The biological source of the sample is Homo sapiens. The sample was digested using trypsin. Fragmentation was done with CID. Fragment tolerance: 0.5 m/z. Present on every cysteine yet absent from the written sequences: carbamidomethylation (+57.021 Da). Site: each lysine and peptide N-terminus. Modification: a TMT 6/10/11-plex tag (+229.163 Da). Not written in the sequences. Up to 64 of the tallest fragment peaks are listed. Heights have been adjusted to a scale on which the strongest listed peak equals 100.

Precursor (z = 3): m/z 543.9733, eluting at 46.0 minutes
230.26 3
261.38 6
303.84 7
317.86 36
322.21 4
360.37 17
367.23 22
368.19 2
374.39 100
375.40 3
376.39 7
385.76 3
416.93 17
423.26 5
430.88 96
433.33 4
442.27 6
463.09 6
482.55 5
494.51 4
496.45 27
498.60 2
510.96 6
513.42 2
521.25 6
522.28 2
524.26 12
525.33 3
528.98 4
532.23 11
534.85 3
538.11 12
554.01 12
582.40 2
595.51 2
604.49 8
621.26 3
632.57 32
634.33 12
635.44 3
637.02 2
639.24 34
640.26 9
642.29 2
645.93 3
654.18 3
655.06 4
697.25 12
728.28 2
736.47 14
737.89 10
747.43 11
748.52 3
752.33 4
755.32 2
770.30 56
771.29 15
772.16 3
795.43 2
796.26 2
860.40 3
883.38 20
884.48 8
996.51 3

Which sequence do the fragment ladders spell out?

The precursor ion (m/z 543.9733, charge 3+) has a neutral mass of 1628.898 Da.

y ladder as read from the C-terminus, with water plus a proton (19.018) as the base:
y2 322.21: +303.19 = possibly F + R, or M(+15.99) + R (order not shown)
y3 423.26: +101.05 = T
y4 524.26: +101.00 = T
y5 639.24: +114.98 = D
y6 770.30: +131.06 = M
y7 883.38: +113.08 = L/I
y8 996.51: +113.13 = L/I
Going from the last y ion to the whole peptide (MH+): 633.40 = an open gap

b series, reading in from the N-terminus, initial value a proton (1.007):
b1 367.23: +366.22 = H with the terminal +229.16
b3 521.25: +154.02 = possibly G + P (order not shown)
b4 634.33: +113.08 = L/I
b5 747.43: +113.10 = L/I

From these steps alone: H<gap 154.02>LLLMDTT<gap 303.19>. L stands for leucine or isoleucine, which have the same mass.

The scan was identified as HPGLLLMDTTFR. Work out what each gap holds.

Gap 154.02 -> PG (154.074)
Gap 303.19 -> FR (303.170)
Its calculated mass is 1628.891 Da, and the precursor gives 1628.898.

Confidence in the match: 99%
Ion assignments: {"b(4)++": 317.86, "y(2)": 322.21, "b(1)": 367.23, "b(1) 13C": 368.19, "b(5)++": 374.39, "y(6)++": 385.76, "y(3)": 423.26, "b(6)++": 430.88, "y(7)++": 442.27, "b(7)++": 496.45, "b(3)": 521.25, "b(3) 13C": 522.28, "y(4)": 524.26, "y(4) 13C": 525.33, "prec-H2O+++": 538.11, "b(8)++": 554.01, "b(9)++": 604.49, "y(5)-H2O": 621.26, "y(11)++": 632.57, "b(4)": 634.33, "b(4) 13C": 635.44, "y(5)": 639.24, "y(5) 13C": 640.26, "b(5)": 747.43, "b(5) 13C": 748.52, "y(6)-H2O": 752.33, "y(6)": 770.30, "y(6) 13C": 771.29, "y(7)": 883.38, "y(7) 13C": 884.48, "y(8)": 996.51}